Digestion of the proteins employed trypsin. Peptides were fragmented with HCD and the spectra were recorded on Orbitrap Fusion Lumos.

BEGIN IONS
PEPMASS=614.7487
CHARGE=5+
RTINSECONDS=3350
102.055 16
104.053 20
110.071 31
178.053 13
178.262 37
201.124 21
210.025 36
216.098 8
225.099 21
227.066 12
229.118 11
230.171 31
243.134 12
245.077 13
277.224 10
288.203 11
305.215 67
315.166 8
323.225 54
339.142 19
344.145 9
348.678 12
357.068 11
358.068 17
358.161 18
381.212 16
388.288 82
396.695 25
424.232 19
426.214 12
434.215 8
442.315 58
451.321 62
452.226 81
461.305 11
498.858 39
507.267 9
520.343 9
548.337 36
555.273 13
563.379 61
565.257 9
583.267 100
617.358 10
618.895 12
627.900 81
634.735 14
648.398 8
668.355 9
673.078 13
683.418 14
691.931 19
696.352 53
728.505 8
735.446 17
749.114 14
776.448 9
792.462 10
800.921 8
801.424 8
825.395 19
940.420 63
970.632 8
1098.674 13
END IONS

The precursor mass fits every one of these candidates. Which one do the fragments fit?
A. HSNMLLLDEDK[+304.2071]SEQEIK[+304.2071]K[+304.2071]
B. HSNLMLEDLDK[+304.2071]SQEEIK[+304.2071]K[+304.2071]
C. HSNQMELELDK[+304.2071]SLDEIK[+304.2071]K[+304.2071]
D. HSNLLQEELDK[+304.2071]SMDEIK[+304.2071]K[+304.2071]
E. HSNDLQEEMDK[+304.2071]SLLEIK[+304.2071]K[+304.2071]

B
Number of matched b and y ions: 14 for A, 19 for B, 6 for C, 7 for D and 7 for E.

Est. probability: 99%
Peaks accounted for:
* 102.06 = imm E
* 104.05 = imm M
* 110.07 = imm H
* 201.12 = internal DL-CO
* 216.10 = internal SQ
* 225.10 = b2
* 227.07 = internal ED-H2O
* 229.12 = internal DL
* 243.13 = internal LE
* 245.08 = internal ED
* 305.22 = whole tag
* 315.17 = internal SNL
* 339.14 = b3
* 344.15 = internal DLD
* 348.68 = b6^2
* 358.16 = internal LED
* 424.23 = a4
* 434.22 = b4-H2O
* 442.32 = y2^2
* 451.32 = y1
* 452.23 = b4
* 498.86 = y3^2
* 520.34 = internal K[+304.2071]S
* 548.34 = internal DK[+304.2071]
* 555.27 = a5
* 563.38 = y4^2
* 565.26 = b5-H2O
* 583.27 = b5
* 618.90 = y5-H2O^2
* 627.90 = y5^2
* 634.74 = y8^3
* 648.40 = internal K[+304.2071]SQ
* 668.36 = a6
* 673.08 = y9^3
* 683.42 = y6-NH3^2
* 691.93 = y6^2
* 696.35 = b6
* 735.45 = y7^2
* 749.11 = y11^3
* 776.45 = internal DLDK[+304.2071]
* 800.92 = b11^2
* 801.42 = b11^2+i
* 825.40 = b7
* 940.42 = b8